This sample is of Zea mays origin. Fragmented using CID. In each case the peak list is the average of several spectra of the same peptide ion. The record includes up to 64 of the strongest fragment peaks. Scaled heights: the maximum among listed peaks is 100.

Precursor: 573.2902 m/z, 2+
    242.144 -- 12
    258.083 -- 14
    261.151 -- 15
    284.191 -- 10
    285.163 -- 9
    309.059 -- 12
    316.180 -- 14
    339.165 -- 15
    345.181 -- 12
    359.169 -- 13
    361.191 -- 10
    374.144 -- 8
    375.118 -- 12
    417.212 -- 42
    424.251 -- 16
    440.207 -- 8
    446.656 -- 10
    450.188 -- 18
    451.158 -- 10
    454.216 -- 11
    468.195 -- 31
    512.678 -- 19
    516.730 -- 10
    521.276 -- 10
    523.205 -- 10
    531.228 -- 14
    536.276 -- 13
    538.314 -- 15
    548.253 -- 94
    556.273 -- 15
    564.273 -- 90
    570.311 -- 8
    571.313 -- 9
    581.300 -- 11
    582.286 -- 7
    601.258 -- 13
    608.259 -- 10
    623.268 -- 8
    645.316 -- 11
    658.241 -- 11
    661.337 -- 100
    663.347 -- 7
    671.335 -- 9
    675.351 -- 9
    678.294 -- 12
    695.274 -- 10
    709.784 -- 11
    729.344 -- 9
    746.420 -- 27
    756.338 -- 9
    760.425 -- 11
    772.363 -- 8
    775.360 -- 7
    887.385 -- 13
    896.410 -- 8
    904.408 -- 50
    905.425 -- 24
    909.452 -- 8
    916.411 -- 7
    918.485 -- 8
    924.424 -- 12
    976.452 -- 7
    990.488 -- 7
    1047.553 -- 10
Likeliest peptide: QLDQLMGANR
Estimated confidence: probable
Chemical formula: C46H80N16O16S
Calculated monoisotopic mass: 1144.5659 Da
Matched intensity: 48%
Bonds covered: 4 of 9
Assigned peaks: b2 (242.144); b3-H2O (339.165); int(MGAN) (374.144); y4 (417.212); b4-NH3 (468.195); y5-NH3 (531.228); y5 (548.253); precursor-H2O++ (564.273); y6 (661.337); b6 (729.344); y7-NH3 (772.363); y8-NH3 (887.385); y8 (904.408); y8 isotope (905.425)